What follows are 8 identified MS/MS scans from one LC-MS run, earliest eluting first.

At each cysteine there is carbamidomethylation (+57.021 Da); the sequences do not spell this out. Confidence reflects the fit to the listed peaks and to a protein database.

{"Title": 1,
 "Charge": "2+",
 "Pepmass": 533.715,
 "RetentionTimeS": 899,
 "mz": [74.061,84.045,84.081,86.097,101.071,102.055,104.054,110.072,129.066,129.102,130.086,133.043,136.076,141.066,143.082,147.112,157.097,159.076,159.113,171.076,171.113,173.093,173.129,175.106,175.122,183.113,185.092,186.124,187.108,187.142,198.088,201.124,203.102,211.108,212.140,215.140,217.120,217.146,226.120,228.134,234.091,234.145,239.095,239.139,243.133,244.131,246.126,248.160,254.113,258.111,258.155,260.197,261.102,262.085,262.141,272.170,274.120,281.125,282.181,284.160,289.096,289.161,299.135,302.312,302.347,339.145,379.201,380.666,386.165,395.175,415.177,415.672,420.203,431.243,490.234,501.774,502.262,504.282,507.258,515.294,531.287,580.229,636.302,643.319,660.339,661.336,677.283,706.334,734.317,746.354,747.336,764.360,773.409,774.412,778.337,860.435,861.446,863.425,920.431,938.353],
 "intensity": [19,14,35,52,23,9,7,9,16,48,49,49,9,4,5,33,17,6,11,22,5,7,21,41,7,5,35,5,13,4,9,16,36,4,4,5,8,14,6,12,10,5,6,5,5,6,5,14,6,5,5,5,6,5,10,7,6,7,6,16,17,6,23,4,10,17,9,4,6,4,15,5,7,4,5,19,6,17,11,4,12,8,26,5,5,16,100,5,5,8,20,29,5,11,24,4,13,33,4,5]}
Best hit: GACTPCMGGR
Certainty: 99%
PTMs: only the fixed ones
Chemical formula: C39H67N15O14S3
Calculated mass: 1065.4154 Da
Bonds covered: 7 of 9
Neutral mass: 1065.415 Da
Order not shown by the fragments: G1-A2
Identified fragments: 677.28 is y6, 133.04 is C(cam) immonium, 778.34 is y7, 101.07 is a2, 74.06 is T immonium, 289.10 is b3, 339.15 is y6++, 129.07 is b2, 580.23 is y5, 175.12 is y1, 104.05 is M immonium, 420.20 is y4, 261.10 is a3, 289.16 is y3, 938.35 is y8, 380.67 is y7-H2O++

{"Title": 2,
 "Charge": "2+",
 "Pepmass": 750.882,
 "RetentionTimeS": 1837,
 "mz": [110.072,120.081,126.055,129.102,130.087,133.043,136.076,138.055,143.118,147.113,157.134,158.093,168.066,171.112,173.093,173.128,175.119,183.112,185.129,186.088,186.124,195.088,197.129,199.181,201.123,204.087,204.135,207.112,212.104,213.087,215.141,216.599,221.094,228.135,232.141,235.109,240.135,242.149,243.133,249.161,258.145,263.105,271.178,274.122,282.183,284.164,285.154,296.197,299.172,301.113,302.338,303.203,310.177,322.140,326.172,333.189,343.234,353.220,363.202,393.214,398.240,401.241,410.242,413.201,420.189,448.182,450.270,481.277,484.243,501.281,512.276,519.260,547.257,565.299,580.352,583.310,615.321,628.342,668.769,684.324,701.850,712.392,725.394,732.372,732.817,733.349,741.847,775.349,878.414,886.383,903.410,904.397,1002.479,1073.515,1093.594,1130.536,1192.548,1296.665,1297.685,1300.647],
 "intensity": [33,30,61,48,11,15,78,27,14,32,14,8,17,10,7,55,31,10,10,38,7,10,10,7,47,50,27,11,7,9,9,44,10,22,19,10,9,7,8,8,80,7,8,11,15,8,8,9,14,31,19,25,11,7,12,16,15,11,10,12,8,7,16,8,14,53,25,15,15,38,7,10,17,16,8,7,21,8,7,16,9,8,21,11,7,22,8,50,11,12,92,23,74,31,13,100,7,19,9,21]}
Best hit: SLGLGAVQCNPATGR
Certainty: 99%
PTMs: only the fixed ones
Chemical formula: C61H105N21O21S
Calculated mass: 1499.7515 Da
Bonds covered: 12 of 14
Neutral mass: 1499.749 Da
Order not shown by the fragments: S1-L2, P11-A12
Identified fragments: 1130.54 is y11, 903.41 is y8, 258.15 is b3, 1002.48 is y9, 173.13 is a2, 775.35 is y7, 201.12 is b2, 501.28 is y5, 1073.52 is y10, 175.12 is y1, 228.14 is internal GLG, 1300.65 is y13, 615.32 is y6, 232.14 is y2, 410.24 is b5-H2O, 333.19 is y3, 481.28 is b6-H2O, 133.04 is C(cam) immonium, 299.17 is internal AVQ, 886.38 is y8-NH3, 353.22 is b4-H2O, 183.11 is b2-H2O, 240.14 is b3-H2O, 158.09 is y1-NH3, 242.15 is internal LGA

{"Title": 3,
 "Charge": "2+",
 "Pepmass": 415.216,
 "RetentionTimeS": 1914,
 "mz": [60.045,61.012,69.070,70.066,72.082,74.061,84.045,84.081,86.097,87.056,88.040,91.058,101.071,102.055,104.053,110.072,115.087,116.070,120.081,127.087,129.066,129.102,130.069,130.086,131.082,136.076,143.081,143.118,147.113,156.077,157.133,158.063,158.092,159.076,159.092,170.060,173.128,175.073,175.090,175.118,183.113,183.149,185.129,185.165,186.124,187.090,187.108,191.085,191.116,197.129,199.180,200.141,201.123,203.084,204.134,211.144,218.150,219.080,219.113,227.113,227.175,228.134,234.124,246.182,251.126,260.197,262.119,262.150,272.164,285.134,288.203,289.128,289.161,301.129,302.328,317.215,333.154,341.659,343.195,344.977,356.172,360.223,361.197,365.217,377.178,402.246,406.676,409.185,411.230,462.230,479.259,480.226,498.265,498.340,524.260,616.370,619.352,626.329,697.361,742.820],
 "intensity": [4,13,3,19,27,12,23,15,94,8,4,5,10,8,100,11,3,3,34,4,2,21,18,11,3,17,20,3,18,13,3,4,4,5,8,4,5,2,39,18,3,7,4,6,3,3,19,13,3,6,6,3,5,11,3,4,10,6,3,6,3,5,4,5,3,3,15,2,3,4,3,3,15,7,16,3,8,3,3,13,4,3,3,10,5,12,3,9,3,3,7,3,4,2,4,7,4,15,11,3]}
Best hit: SMLSALAH
Certainty: 98%
PTMs: none
Chemical formula: C35H60N10O11S
Calculated mass: 828.4164 Da
Bonds covered: 5 of 7
Neutral mass: 828.417 Da
Order not shown by the fragments: S1-M2, A5-L6
Identified fragments: 104.05 is M immonium, 86.10 is L/I immonium, 191.09 is a2, 156.08 is y1, 110.07 is H immonium, 219.08 is b2, 227.11 is y2, 60.05 is a1, 498.27 is y5, 343.20 is internal SALA, 411.23 is y4

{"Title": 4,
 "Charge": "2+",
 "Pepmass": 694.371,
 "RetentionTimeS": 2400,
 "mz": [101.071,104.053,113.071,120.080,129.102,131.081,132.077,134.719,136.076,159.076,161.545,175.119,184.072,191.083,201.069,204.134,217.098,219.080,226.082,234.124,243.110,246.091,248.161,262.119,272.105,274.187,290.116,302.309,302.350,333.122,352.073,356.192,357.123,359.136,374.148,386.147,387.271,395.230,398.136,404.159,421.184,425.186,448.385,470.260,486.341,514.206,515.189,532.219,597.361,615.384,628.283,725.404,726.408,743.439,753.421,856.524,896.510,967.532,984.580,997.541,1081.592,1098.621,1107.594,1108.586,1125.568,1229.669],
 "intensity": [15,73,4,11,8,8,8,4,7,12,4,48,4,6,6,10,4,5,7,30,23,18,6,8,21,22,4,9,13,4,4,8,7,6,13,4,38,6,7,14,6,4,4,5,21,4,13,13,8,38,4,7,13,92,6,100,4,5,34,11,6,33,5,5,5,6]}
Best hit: ASMNQLQEVLVR
Certainty: 99%
PTMs: none
Chemical formula: C58H102N18O19S
Calculated mass: 1386.7289 Da
Bonds covered: 10 of 11
Neutral mass: 1386.727 Da
Order not shown by the fragments: A1-S2
Identified fragments: 856.52 is y7, 743.44 is y6, 104.05 is M immonium, 175.12 is y1, 387.27 is y3, 615.38 is y5, 984.58 is y8, 1098.62 is y9, 243.11 is internal NQ, 274.19 is y2, 272.11 is b3-H2O, 486.34 is y4, 246.09 is internal MN, 101.07 is Q immonium, 404.16 is b4, 726.41 is y6-NH3, 374.15 is internal MNQ, 515.19 is b5-NH3, 532.22 is b5, 159.08 is b2, 262.12 is a3, 131.08 is a2, 356.19 is internal NQL, 1081.59 is y9-NH3, 1229.67 is y10, 201.07 is internal SM-H2O, 191.08 is internal SM-CO, 219.08 is internal SM, 470.26 is internal LQEV, 386.15 is b4-H2O, 333.12 is internal SMN, 628.28 is b6-NH3, 514.21 is b5-H2O, 290.12 is b3

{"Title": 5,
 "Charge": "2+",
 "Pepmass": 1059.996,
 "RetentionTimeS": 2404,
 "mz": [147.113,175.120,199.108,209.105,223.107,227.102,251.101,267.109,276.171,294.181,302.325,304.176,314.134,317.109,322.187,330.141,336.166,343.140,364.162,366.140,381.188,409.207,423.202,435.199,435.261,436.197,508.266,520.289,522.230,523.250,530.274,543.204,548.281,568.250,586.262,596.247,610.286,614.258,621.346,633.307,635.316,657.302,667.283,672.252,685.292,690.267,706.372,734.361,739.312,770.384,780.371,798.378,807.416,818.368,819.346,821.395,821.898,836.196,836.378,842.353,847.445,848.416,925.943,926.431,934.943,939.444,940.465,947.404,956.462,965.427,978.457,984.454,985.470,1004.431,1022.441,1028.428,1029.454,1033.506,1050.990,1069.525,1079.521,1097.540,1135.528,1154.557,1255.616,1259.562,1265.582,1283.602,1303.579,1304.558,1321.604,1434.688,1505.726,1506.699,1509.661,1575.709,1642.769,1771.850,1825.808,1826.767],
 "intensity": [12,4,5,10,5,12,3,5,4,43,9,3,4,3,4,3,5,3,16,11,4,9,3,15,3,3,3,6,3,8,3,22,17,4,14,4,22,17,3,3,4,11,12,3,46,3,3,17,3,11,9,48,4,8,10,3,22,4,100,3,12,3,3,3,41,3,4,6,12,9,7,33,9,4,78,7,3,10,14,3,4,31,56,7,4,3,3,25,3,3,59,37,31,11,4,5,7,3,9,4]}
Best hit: YSPEHALWLGEPESNDFK
Certainty: 99%
PTMs: none
Chemical formula: C97H135N23O31
Calculated mass: 2117.9694 Da
Bonds covered: 15 of 17
Neutral mass: 2117.977 Da
Order not shown by the fragments: P3-E4, P12-E13
Identified fragments: 836.38 is y7, 1022.44 is y9, 1321.60 is y11, 1135.53 is y10, 798.38 is b7, 685.29 is b6, 294.18 is y2, 934.94 is y16++, 1434.69 is y12, 984.45 is b8, 1505.73 is y13, 1097.54 is b9, 1283.60 is b11, 543.20 is internal PESND, 610.29 is y5, 821.90 is y14++, 548.28 is internal PEHAL, 614.26 is b5, 734.36 is internal PEHALW, 364.16 is internal PEH, 435.20 is internal PEHA, 586.26 is a5, 1050.99 is precursor-H2O++, 667.28 is b6-H2O, 956.46 is a8, 227.10 is internal PE, 147.11 is y1, 657.30 is a6, 770.38 is a7, 819.35 is y7-NH3, 209.11 is internal HA, 780.37 is b7-H2O, 1825.81 is b16, 409.21 is y3, 965.43 is y8, 818.37 is y7-H2O, 523.25 is y4, 1154.56 is b10, 978.46 is y17++, 1642.77 is y14, 947.40 is y8-H2O, 223.11 is a2, 267.11 is internal EH, 199.11 is internal PE-CO, 314.13 is internal SPE, 322.19 is internal HAL, 596.25 is b5-H2O, 276.17 is y2-H2O, 1079.52 is b9-H2O, 1255.62 is a11, 1004.43 is y9-H2O, 925.94 is y16-H2O++, 317.11 is internal SND, 1303.58 is y11-H2O, 508.27 is internal HALW, 1265.58 is b11-H2O, 926.43 is y16-NH3++, 690.27 is internal PESNDF, 633.31 is b11-H2O++, 251.10 is b2, 330.14 is b3-H2O

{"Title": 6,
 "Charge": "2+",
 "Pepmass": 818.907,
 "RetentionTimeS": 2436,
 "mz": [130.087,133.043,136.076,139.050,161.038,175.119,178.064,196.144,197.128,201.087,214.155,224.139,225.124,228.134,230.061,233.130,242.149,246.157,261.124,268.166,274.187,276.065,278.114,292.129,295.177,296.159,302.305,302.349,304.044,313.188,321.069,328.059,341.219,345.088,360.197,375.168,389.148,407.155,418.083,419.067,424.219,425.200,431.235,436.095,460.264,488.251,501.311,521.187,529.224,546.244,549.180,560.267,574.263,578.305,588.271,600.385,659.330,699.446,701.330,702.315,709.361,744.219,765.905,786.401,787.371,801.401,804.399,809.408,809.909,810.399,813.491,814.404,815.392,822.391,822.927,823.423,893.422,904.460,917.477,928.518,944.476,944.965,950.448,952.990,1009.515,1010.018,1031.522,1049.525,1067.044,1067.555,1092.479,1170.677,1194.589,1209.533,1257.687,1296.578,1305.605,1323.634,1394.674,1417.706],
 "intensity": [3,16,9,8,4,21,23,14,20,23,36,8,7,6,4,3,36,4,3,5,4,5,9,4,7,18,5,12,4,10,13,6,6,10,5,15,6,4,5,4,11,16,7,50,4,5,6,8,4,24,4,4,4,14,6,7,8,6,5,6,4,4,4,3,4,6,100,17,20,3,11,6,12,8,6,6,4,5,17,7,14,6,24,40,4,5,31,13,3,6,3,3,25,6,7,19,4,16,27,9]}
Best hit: GALVSCVGAYLPNCR
Certainty: 90%
PTMs: only the fixed ones
Chemical formula: C69H113N21O21S2
Calculated mass: 1635.7861 Da
Bonds covered: 10 of 14
Neutral mass: 1635.799 Da
Order not shown by the fragments: G1-L3, P12-C14
Identified fragments: 214.16 is a3, 242.15 is b3, 950.45 is y8, 546.24 is y4, 175.12 is y1, 809.91 is precursor-H2O++, 1296.58 is y11, 133.04 is C(cam) immonium, 1049.53 is y9, 815.39 is b9, 136.08 is Y immonium, 224.14 is b3-H2O, 822.39 is y6, 659.33 is y5, 588.27 is b6, 228.13 is internal VGA, 341.22 is b4, 1209.53 is y10, 488.25 is internal YLPN, 529.22 is y4-NH3, 893.42 is y7, 292.13 is internal GAY, 810.40 is precursor-NH3++
Likely also present: QLAEYNLPEFANAR, 2+, precursor 818.41. Ions: 246.16 is y2, 313.19 is b3, 360.20 is y3, 431.24 is y4, 578.31 is y5, 804.40 is y7, 917.48 is y8, 1031.52 is y9, 1194.59 is y10, 1323.63 is y11, 1394.67 is y12

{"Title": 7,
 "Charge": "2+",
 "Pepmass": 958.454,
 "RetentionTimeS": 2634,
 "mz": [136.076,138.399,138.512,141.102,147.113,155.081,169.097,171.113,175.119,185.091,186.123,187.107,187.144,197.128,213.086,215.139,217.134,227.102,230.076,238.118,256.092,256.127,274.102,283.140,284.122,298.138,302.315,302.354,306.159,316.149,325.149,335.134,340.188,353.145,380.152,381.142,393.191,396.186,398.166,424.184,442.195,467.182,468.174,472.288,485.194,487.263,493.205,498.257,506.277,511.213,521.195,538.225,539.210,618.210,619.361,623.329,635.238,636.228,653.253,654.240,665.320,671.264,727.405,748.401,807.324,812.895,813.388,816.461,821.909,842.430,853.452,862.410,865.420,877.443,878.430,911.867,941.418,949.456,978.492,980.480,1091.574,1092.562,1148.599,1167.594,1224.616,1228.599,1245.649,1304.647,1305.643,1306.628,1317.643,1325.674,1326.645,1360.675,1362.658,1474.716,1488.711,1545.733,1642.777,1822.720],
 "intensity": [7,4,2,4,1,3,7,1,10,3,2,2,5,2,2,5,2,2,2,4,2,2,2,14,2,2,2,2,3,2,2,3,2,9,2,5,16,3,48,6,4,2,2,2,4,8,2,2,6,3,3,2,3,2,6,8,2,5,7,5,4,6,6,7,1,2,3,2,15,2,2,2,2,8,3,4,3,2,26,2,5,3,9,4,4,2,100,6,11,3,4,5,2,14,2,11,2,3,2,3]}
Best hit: EGSPANDPGITEELISMR
Certainty: 99%
PTMs: none
Chemical formula: C79H130N22O31S
Calculated mass: 1914.8993 Da
Bonds covered: 15 of 17
Neutral mass: 1914.893 Da
Order not shown by the fragments: E1-G2, P4-A5
Identified fragments: 1245.65 is y11, 398.17 is internal PAND, 978.49 is y8, 393.19 is y3, 821.91 is y15++, 1360.68 is y12, 283.14 is internal PAN, 1474.72 is y13, 175.12 is y1, 1148.60 is y10, 353.15 is b4-H2O, 623.33 is y11++, 877.44 is y7, 169.10 is internal PA, 653.25 is b7-H2O, 748.40 is y6, 424.18 is b5-H2O, 619.36 is y5, 506.28 is y4, 671.26 is b7, 215.14 is internal IT, 1091.57 is y9, 187.14 is internal IT-CO, 654.24 is b7-NH3, 141.10 is internal PA-CO, 442.20 is b5, 238.12 is internal SPA-H2O, 185.09 is internal SP, 539.21 is b6-NH3, 155.08 is internal PG, 306.16 is y2, 813.39 is y15-NH3++, 256.09 is b3-H2O, 197.13 is internal IT-H2O, 538.23 is b6-H2O, 498.26 is internal PGITE, 256.13 is internal SPA, 230.08 is internal ND, 812.90 is y15-H2O++, 274.10 is b3, 865.42 is y16++, 213.09 is internal DP, 949.46 is precursor-H2O++, 171.11 is internal GI, 807.32 is b9-H2O

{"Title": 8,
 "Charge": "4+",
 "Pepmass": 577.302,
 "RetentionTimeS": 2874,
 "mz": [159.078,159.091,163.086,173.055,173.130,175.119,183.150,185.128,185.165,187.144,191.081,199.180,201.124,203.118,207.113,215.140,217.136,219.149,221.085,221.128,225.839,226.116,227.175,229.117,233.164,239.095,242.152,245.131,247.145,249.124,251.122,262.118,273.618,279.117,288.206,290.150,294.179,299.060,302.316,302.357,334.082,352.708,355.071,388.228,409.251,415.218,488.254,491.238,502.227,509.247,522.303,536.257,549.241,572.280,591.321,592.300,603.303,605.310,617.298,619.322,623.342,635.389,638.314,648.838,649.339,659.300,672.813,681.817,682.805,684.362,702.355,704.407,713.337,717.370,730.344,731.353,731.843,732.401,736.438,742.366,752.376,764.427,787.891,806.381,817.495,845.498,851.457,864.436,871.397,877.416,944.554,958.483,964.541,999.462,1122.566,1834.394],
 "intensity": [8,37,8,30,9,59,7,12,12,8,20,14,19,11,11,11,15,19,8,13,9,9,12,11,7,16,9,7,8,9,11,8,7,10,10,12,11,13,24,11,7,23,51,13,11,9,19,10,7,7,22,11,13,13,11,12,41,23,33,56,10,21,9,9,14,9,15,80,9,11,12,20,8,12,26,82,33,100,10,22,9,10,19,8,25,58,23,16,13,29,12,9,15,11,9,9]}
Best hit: LYRGELLVEEEIREICER
Certainty: 90%
PTMs: only the fixed ones
Chemical formula: C99H164N28O33S
Calculated mass: 2305.1736 Da
Bonds covered: 7 of 17
Neutral mass: 2305.179 Da
Order not shown by the fragments: L1-E5, I12-E17
Identified fragments: 732.40 is b6, 731.35 is y11++, 681.82 is y10++, 175.12 is y1, 619.32 is b5, 617.30 is y9++, 704.41 is a6, 787.89 is y12++, 488.25 is y7++, 672.81 is y10-H2O++, 944.55 is b8, 591.32 is a5, 958.48 is y7-NH3

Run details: Sampled organism(s): Giardia duodenalis assemblage B. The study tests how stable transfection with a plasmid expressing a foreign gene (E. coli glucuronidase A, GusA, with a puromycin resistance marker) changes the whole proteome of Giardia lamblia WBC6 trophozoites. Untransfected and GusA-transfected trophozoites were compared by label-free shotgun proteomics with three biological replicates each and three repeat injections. Sample conditions: strain: WBC6; material: trophozoites; genotype: wild type (untransfected); medium: modified TYI-S-33. Proteolysis: trypsin. Tandem mass spectra were obtained on Q Exactive HF by means of HCD fragmentation.